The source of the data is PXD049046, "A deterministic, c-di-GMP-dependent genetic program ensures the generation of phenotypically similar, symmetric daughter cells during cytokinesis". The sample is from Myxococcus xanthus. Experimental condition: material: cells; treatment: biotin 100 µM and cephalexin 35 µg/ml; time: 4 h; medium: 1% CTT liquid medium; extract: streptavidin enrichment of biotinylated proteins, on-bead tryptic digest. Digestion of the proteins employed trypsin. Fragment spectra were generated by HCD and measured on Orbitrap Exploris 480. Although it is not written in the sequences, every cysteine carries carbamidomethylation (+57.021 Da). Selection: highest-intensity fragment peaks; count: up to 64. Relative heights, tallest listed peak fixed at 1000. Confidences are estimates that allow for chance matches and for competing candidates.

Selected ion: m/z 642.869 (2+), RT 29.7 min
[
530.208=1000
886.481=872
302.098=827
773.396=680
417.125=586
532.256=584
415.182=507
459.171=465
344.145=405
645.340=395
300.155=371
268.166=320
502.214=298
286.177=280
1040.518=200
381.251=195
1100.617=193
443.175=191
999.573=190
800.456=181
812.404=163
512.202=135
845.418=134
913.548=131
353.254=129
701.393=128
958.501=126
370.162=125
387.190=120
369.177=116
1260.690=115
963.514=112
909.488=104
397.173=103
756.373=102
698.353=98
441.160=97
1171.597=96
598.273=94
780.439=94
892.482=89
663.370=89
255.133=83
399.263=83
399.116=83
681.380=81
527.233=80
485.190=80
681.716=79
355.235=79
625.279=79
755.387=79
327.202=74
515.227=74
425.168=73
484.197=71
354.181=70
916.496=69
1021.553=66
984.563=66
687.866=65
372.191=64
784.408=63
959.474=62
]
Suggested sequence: LATILQIPMER (99%)
Mods: none | Chemical formula: C57H101N15O16S | Calculated monoisotopic mass: 1283.7271 Da | Intensity explained: 32% | Residues whose order the peaks leave open: L1-A2, P8-R11
Annotated peaks:
268.166,b3-H2O
286.177,b3
355.235,internal ILQ
381.251,b4-H2O
399.263,b4
515.227,y4-NH3
532.256,y4
645.340,y5
755.387,y6-H2O
756.373,y6-NH3
773.396,y6
886.481,y7
999.573,y8
1100.617,y9
Likely co-fragmented peptide: MENRPLALDMPLSELKNPSIATQHTLHR (5+, m/z 643.34): y5 663.370, y7 892.482, y8 963.514, b9 1040.518, y11 1260.690